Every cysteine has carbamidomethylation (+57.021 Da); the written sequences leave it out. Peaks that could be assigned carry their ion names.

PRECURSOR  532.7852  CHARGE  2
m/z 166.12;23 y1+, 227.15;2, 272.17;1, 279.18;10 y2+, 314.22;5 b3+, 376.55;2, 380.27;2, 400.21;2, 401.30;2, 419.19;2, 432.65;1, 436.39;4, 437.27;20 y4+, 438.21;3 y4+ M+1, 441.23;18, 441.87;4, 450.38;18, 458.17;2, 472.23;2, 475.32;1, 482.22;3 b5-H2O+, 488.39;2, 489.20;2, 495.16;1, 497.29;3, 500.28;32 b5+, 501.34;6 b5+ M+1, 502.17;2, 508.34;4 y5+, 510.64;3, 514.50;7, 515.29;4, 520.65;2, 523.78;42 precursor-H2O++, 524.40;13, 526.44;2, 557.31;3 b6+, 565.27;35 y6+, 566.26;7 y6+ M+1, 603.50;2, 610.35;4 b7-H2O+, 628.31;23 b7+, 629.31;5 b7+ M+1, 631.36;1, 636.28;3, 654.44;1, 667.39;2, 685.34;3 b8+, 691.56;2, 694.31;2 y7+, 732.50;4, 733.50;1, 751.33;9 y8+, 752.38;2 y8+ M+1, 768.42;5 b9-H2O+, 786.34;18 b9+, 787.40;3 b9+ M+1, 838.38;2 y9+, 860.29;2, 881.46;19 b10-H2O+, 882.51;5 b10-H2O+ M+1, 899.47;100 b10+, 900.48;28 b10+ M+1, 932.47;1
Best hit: ILSGEGAGTIF, very high
Modified residues: none; Molecular formula: C48H77N11O16; Calculated monoisotopic mass: 1063.5550 Da; Bonds covered: 9 of 10; Organism: Homo sapiens; Precursor neutral mass: 1063.556 Da; Residues the ladder does not order: none

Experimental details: Species of origin: Homo sapiens. The sample: method: Orbitrap Fusion Lumos, chymotrypsin digest, CID. Cleavage enzyme: chymotrypsin. Note that fragmentation was by CID. Fragment masses are of low resolution, good to about 0.5 m/z.